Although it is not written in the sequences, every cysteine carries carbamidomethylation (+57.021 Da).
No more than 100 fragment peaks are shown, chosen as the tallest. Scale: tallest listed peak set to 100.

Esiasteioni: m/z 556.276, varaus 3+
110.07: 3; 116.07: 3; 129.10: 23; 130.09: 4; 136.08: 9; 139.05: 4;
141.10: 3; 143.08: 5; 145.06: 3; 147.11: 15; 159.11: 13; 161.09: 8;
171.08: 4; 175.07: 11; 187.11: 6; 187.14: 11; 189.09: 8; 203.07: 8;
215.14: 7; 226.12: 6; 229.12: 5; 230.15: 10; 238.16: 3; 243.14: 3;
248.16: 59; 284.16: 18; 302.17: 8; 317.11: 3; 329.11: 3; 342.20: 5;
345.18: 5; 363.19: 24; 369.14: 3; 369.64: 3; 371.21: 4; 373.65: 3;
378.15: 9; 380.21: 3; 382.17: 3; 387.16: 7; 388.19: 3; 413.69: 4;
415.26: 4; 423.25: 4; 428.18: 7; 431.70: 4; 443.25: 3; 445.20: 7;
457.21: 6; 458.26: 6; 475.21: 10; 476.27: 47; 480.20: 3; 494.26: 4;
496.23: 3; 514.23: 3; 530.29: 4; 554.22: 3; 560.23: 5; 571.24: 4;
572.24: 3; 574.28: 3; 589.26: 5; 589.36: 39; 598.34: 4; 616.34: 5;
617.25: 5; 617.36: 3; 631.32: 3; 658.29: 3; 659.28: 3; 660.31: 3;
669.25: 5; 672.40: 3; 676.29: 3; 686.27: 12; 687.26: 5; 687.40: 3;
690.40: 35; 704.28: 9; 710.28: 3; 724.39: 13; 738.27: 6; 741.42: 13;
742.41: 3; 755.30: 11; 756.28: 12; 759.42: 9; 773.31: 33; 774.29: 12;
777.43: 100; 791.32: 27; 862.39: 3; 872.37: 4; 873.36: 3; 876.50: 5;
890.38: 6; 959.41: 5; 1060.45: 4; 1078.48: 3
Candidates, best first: {"DSNKN(deam)GSSVSTILDTK": 0.98}
Modifications: deamidation on N5
Formula: C67H115N19O30
Calculated mass: 1665.8057 Da
Cleavages seen: 14 of 15
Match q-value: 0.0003
Organism: Saccharomyces cerevisiae
Neutral mass: 1665.806 Da
Fragment matches: 147.11 -> y1, 248.16 -> y2, 363.19 -> y3, 476.27 -> y4, 589.36 -> y5, 690.40 -> y6, 777.43 -> y7, 876.50 -> y8, 203.07 -> b2, 317.11 -> b3, 445.20 -> b4, 560.23 -> b5, 617.25 -> b6, 704.28 -> b7, 791.32 -> b8, 890.38 -> b9, 129.10 -> y1-H2O, 130.09 -> y1-NH3, 230.15 -> y2-H2O, 116.07 -> y2-NH3^2, 345.18 -> y3-H2O, 458.26 -> y4-H2O, 672.40 -> y6-H2O, 759.42 -> y7-H2O, 380.21 -> y7-H2O^2, 428.18 -> b4-NH3, 686.27 -> b7-H2O, 687.26 -> b7-NH3, 773.31 -> b8-H2O, 774.29 -> b8-NH3, 387.16 -> b8-H2O^2, 872.37 -> b9-H2O, 873.36 -> b9-NH3, 959.41 -> b10-H2O, 480.20 -> b10-H2O^2, 1060.45 -> b11-H2O, 175.07 -> a2, 589.26 -> a6, 676.29 -> a7, 862.39 -> a9, 145.06 -> internal-GS, 159.11 -> internal-SV-CO, 161.09 -> internal-ST-CO, 171.08 -> internal-ST-H2O, 187.11 -> internal-SV, 187.14 -> internal-TI-CO, 189.09 -> internal-ST, 215.14 -> internal-TI, 229.12 -> internal-LD, 243.14 -> internal-NK, 284.16 -> internal-STI-H2O, 302.17 -> internal-STI, 342.20 -> internal-ILD, 415.26 -> internal-STIL, 443.25 -> internal-TILD

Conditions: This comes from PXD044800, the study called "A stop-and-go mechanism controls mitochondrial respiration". Material from Saccharomyces cerevisiae was analysed. Conditions of this sample: material: mitochondria. For digestion, trypsin was used. Acquisition was done on Orbitrap Exploris 480.